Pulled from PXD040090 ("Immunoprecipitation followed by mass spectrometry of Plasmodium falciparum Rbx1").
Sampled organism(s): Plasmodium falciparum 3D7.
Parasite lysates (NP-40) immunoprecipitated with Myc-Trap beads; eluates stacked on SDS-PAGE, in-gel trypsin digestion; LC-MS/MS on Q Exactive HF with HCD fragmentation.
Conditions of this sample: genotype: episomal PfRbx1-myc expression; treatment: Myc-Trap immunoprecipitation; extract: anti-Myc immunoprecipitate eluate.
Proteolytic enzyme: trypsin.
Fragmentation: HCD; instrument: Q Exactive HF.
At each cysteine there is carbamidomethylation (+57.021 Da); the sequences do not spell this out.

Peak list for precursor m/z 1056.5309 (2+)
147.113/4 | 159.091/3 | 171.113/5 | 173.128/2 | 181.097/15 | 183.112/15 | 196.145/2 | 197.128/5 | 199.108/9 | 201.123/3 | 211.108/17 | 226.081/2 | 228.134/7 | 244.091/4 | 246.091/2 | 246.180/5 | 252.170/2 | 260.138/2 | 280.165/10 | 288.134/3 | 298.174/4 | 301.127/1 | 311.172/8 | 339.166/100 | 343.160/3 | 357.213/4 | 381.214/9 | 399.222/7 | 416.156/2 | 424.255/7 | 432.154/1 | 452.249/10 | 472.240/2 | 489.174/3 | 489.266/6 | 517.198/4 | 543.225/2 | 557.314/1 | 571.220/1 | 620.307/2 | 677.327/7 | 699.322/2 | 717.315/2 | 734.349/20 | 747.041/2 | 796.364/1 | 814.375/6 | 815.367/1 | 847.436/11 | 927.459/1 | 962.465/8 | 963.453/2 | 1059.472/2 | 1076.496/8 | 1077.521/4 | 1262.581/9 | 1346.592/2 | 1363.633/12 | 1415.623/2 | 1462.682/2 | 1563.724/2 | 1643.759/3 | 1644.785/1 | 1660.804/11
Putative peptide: [-17.0265]-QVQIPTVTWNDIGGMNEVK 99%
Mods: cyclisation to pyroglutamate on the N-terminus
Elemental formula: C93H146N24O30S
Calculated monoisotopic mass: 2111.0357 Da
Share of listed intensity explained: 87%
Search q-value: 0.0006
Species: Plasmodium falciparum
Observed mass: 2111.047 Da
Assigned peaks: 147.113 = y1, 159.091 = Imm-W, 171.113 = IG internal, 173.128 = TV-CO internal, 181.097 = PT-H2O internal, 183.112 = a2, 199.108 = PT internal, 201.123 = TV internal, 211.108 = b2, 226.081 = NE-H2O internal, 228.134 = VQ internal, 244.091 = NE internal, 246.091 = MN internal, 246.180 = y2, 260.138 = TW-CO internal, 280.165 = PTV-H2O internal, 288.134 = TW internal, 298.174 = PTV internal, 301.127 = WN internal, 311.172 = a3, 339.166 = b3, 343.160 = NDI internal, 357.213 = y3-H2O, 399.222 = PTVT internal, 416.156 = WND internal, 424.255 = a4, 432.154 = GMNE internal, 452.249 = b4, 472.240 = y4-NH3, 489.266 = y4, 620.307 = y5, 677.327 = y6, 717.315 = y7-NH3, 734.349 = y7, 847.436 = y8, 962.465 = y9, 1059.472 = y10-NH3, 1076.496 = y10, 1262.581 = y11, 1346.592 = y12-NH3, 1363.633 = y12, 1462.682 = y13, 1643.759 = y15-NH3, 1660.804 = y15